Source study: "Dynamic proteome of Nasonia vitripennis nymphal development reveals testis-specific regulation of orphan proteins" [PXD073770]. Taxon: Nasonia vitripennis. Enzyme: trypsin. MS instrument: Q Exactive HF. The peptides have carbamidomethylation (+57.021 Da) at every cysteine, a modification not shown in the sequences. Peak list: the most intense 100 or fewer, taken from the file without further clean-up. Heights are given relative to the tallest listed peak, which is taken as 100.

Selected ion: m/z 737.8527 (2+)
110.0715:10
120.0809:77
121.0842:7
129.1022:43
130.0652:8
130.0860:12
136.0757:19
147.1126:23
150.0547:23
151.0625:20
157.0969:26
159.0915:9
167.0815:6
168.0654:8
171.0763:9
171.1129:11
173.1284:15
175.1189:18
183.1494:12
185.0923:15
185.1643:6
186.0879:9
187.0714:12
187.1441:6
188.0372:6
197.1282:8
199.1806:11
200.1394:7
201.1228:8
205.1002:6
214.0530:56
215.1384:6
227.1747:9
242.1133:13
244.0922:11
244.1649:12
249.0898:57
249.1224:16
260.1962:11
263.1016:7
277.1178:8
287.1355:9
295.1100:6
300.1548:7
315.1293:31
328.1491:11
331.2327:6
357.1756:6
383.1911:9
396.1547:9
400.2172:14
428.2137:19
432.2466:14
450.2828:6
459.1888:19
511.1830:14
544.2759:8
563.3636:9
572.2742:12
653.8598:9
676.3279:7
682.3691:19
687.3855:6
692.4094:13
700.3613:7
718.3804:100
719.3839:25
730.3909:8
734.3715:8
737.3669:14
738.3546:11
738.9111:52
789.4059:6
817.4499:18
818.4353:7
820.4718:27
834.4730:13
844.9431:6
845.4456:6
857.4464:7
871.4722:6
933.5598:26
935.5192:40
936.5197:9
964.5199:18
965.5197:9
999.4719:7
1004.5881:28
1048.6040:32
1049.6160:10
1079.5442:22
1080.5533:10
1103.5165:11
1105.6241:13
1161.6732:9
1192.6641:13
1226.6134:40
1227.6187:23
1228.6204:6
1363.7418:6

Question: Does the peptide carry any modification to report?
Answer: Yes. On the peptide: oxidation on M2.

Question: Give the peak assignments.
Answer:
y1 +K: 147.1126
y2 +I: 260.1962
y6: 718.3804
y7 +V: 817.4499
y8 +F: 964.5199
y9 +D: 1079.5442
y10 +F: 1226.6134
b2 +TM(ox): 249.0898
b3 +F: 396.1547
b4 +D: 511.1830
y1-H2O: 129.1022
y1-NH3: 130.0860
y6-H2O: 700.3613
y7-H2O++: 400.2172
b2-CH4SO: 185.0923
PTE internal: 328.1491
PTEM internal: 459.1888
PTEMI internal: 572.2742
Imm-F: 120.0809
Imm-F isotope: 121.0842
y6 isotope: 719.3839
y8 isotope: 965.5197
y9 isotope: 1080.5533
y10 isotope: 1227.6187
y10 2nd isotope: 1228.6204

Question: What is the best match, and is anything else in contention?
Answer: TM(ox)FDFVPTEMIK - almost certain, 99%
Likely interfering peptide: AGGEIITFDQLALK, 2+, precursor 738.41. Ions: b3 186.0879, b4 315.1293, y3 331.2327, b5 428.2137, y7 834.4730, y8 935.5192, y9 1048.6040